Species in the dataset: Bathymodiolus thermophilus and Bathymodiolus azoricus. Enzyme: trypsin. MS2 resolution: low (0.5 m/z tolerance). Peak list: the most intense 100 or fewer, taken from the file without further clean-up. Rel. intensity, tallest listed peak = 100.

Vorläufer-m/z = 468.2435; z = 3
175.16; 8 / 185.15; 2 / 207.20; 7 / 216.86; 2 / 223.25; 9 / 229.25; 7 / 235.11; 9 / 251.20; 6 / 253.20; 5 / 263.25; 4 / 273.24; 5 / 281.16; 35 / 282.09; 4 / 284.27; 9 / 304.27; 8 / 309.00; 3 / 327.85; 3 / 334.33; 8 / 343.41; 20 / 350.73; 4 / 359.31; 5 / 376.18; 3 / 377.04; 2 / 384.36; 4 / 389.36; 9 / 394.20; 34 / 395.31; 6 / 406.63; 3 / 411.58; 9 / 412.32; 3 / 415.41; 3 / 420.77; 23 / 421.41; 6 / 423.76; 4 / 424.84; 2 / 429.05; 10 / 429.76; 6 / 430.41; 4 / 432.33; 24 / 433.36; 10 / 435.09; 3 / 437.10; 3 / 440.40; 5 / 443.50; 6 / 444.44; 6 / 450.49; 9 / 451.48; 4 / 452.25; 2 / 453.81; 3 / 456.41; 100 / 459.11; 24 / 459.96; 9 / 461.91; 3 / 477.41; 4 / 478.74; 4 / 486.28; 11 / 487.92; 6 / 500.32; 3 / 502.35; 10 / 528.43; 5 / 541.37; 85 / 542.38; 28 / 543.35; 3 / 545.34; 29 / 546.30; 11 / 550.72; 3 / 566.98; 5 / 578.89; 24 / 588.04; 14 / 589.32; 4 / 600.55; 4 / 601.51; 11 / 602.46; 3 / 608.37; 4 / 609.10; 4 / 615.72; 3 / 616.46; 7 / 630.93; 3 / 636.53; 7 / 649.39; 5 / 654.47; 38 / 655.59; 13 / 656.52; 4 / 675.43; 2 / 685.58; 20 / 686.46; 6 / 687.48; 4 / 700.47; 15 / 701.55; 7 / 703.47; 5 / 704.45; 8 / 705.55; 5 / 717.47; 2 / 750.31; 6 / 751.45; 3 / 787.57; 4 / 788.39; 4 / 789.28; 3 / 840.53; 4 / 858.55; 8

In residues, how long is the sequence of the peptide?
Residue count: 13.

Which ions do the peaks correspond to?
175.16 is y1 +R, 304.27 is y2 +E, 432.33 is y3 +Q, 545.34 is y4 +I, 616.46 is y5 +A, 717.47 is y6 +T, 588.04 is y11++, 229.25 is b2 +LD, 500.32 is b5 +TVA, 394.20 is b8++ +GET, 858.55 is b9 +A, 486.28 is b10++ +I, 578.89 is y11-H2O++, 420.77 is b9-H2O++, 541.37 is b11-H2O++, 433.36 is y3 isotope, 546.30 is y4 isotope

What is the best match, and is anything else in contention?
LDTVAGETAIQER
Conf.: high